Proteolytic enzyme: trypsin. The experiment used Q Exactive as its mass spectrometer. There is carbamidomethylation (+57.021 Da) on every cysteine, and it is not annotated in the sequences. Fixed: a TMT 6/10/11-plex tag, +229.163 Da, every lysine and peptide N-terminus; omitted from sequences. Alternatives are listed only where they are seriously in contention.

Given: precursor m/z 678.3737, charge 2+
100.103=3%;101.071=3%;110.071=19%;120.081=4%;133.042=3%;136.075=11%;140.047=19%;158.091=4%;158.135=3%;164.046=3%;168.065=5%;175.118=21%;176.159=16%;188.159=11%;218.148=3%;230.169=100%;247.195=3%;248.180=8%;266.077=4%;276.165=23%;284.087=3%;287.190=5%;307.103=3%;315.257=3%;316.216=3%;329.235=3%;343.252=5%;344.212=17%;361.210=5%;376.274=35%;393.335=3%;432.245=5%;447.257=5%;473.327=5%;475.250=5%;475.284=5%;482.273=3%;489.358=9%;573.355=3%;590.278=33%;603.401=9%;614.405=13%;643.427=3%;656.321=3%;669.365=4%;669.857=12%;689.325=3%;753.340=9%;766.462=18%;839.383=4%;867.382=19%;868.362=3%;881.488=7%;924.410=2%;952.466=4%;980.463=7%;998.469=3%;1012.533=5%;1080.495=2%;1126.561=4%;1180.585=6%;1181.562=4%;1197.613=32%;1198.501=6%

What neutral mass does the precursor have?
1354.733 Da, from (m/z − 1.00728) × 2.

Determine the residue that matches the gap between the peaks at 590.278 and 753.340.
The residue matching the gap of 163.062 is tyrosine (Y), residue mass 163.063.

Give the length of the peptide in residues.
Length: 7 residues.

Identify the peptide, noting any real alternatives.
1) NMDYNIK, probability 99%

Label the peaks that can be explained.
  136.08 Imm-Y
  230.17 whole tag
  316.22 a1
  344.21 b1
  376.27 y1
  432.25 y5-18(2+)
  447.26 a2
  475.25 b2
  489.36 y2
  590.28 b3
  603.40 y3
  669.37 p-18(2+)
  669.86 p-17(2+)
  753.34 b4
  766.46 y4
  839.38 a5
  867.38 b5
  881.49 y5
  952.47 a6
  980.46 b6
  1012.53 y6

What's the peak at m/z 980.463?
m/z 980.463 is due to b6, that is, the first 6 residues (NMDYNI), charge 1+.